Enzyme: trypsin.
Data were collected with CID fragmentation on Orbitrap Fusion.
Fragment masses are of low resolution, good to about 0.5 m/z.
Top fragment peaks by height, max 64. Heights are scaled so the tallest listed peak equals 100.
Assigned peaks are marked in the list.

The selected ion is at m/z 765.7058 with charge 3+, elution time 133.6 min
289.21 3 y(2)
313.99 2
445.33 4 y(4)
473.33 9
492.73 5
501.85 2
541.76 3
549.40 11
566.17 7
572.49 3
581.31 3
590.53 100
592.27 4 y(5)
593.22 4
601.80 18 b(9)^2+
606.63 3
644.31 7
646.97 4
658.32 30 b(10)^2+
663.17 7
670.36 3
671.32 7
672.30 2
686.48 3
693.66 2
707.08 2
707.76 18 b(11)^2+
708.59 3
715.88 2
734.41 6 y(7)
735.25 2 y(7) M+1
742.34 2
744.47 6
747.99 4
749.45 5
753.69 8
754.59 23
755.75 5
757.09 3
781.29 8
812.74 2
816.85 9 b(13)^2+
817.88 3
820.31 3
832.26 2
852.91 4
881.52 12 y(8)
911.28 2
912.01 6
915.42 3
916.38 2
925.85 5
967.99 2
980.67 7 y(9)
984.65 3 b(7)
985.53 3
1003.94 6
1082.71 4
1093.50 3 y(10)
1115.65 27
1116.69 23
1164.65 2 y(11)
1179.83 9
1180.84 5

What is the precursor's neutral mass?
Result 2294.096 Da; calc: (m/z − 1.00728) × 3.

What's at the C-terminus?
Arginine [R].

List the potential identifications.
[TMT6plex]-ADSHDDNFAIVFAAM[Oxidation]GVNR - 0.99

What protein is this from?
Vacuolar proton pump subunit B (PAPYR_10012, A0ABQ8U8N5), residues 177 to 195.

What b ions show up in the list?
b7, b9, b10, b11 and b13.

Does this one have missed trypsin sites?
Missed cleavages: none.